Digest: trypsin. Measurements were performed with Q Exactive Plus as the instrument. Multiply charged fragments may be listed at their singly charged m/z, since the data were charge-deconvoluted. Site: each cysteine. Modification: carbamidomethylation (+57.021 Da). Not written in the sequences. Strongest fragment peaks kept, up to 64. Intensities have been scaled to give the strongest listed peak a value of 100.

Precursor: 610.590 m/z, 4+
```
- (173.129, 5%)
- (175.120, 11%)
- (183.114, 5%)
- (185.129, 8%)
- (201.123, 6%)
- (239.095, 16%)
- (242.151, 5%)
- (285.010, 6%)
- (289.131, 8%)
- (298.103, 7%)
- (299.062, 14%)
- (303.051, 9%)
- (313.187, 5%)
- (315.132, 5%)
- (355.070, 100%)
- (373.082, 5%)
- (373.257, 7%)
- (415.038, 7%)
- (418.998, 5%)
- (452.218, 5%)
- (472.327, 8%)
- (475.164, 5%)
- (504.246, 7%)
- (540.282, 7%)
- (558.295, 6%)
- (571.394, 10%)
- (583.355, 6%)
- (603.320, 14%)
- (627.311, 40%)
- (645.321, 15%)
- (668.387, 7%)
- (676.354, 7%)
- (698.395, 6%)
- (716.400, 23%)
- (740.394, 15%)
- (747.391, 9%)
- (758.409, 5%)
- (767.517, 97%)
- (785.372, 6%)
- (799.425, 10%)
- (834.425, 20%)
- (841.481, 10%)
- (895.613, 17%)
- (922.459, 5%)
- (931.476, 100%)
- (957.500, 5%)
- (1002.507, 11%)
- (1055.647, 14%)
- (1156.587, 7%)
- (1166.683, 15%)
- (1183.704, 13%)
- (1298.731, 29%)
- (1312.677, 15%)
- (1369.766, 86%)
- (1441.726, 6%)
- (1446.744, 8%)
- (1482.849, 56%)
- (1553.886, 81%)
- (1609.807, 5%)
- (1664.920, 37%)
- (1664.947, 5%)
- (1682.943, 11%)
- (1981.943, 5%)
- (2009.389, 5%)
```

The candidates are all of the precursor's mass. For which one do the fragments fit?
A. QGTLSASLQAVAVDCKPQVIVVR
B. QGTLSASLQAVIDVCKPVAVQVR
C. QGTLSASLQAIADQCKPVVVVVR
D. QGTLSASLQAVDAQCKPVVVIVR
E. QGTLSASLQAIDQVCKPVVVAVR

Answer C: QGTLSASLQAIADQCKPVVVVVR. Count the b and y ions that match: 9 for A, 8 for B, 17 for C, 8 for D and 9 for E.

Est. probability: 0.99
Ions assigned: y7 (767.517), y12 (1369.766), y14 (1553.886), y13 (1482.849), b7-H2O (627.311), y15-NH3 (1664.920), y11 (1298.731), y8 (895.613), b8-H2O (740.394), b7 (645.321), y10-NH3 (1166.683), y9 (1055.647), y10 (1183.704), y1 (175.120), y15(2+) (841.481), y5 (571.394), y4 (472.327), int AI (185.129), y3 (373.257), b6-H2O (540.282), b6 (558.295), int LS (201.123), int LS-H2O (183.114), b10 (957.500), int ADQ (315.132), int LQA (313.187), b8 (758.409), int LQ (242.151), int LS-CO (173.129), int ADQC (475.164)